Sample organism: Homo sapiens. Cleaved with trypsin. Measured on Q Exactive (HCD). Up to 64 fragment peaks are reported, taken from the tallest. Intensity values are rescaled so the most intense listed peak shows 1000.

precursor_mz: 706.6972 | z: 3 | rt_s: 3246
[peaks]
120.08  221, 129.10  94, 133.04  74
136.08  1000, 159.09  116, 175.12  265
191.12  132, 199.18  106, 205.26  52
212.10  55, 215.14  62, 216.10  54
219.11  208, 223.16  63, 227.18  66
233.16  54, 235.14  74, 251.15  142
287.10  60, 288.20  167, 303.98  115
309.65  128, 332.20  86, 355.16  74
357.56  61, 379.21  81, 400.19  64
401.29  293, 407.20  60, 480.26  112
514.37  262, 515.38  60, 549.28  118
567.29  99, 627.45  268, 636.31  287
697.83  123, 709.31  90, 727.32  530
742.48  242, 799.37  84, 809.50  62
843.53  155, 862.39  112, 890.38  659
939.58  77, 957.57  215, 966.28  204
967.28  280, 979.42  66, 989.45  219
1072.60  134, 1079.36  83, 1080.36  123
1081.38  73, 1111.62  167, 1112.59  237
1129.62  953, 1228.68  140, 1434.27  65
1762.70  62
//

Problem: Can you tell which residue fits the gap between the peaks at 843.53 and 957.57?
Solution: Gap: 114.04 | Match: asparagine (N) | Residue mass: 114.04

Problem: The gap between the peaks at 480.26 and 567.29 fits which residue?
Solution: The two peaks differ by 87.03; this matches serine (S), residue mass 87.03.

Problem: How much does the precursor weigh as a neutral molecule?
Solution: Taking the proton mass 1.00728 off the m/z and then multiplying by 3 gives 2117.070 Da.

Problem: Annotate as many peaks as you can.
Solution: 133.04 (immonium C(cam)), 136.08 (immonium Y), 175.12 (y1), 199.18 (internal LI-CO), 216.10 (internal NT), 223.16 (a2), 227.18 (internal LI), 251.15 (b2), 287.10 (internal GDN), 288.20 (y2), 355.16 (b7-H2O^2), 379.21 (b4), 401.29 (y3), 480.26 (b5), 514.37 (y4), 549.28 (b6-H2O), 567.29 (b6), 627.45 (y5), 709.31 (b7-H2O), 727.32 (b7), 742.48 (y6), 843.53 (y7), 862.39 (a8), 890.38 (b8), 957.57 (y8), 989.45 (b9), 1072.60 (y9), 1111.62 (y10-H2O), 1112.59 (y10-NH3), 1129.62 (y10), 1228.68 (y11)

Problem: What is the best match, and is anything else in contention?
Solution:
- HLGATSC[Carbamidomethyl]YVGDNTDLIILR (confident)

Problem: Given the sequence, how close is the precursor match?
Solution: Theory gives m/z 706.6931; the error is then +5.8 ppm.

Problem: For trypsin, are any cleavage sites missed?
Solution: None were missed.

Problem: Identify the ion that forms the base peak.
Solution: What appears at m/z 136.08 is immonium Y, namely the immonium ion of tyrosine.

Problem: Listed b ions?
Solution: b2, b4, b5, b6, b7, b8 and b9.